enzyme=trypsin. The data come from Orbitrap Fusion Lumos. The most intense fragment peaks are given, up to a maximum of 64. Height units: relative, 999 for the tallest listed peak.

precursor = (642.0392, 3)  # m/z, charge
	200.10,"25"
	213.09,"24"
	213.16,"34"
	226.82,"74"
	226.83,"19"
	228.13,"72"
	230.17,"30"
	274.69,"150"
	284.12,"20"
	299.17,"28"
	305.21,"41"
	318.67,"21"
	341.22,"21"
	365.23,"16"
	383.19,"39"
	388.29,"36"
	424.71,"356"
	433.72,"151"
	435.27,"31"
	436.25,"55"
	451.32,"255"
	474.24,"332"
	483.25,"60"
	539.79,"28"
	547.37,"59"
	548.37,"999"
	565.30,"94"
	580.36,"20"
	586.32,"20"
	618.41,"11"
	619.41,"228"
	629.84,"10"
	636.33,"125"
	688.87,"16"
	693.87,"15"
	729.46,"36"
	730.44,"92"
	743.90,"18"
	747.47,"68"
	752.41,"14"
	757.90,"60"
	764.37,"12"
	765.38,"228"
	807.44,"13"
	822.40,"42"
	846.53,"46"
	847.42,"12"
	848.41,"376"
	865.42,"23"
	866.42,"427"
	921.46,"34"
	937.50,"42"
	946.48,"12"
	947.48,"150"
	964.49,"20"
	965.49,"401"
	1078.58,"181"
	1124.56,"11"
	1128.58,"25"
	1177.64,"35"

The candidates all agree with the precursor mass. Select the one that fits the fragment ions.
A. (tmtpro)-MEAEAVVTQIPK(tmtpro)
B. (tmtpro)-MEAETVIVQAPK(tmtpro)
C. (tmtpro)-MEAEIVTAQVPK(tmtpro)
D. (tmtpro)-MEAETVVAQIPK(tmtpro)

B, i.e. (tmtpro)-MEAETVIVQAPK(tmtpro). The number of matched b and y ions is 7 for A, 14 for B, 9 for C and 9 for D.

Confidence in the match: 0.99
Interpreted peaks: 200.10 (int QA) | 213.16 (int VI) | 228.13 (int VQ) | 274.69 (y2²⁺) | 299.17 (int VQA) | 305.21 (cleaved tag) | 341.22 (int IVQ) | 436.25 (b1) | 451.32 (y1) | 548.37 (y2) | 565.30 (b2) | 619.41 (y3) | 636.33 (b3) | 729.46 (y4-H2O) | 730.44 (y4-NH3) | 747.47 (y4) | 765.38 (b4) | 846.53 (y5) | 848.41 (b5-H2O) | 866.42 (b5) | 937.50 (a6) | 947.48 (b6-H2O) | 965.49 (b6) | 1078.58 (b7) | 1177.64 (b8)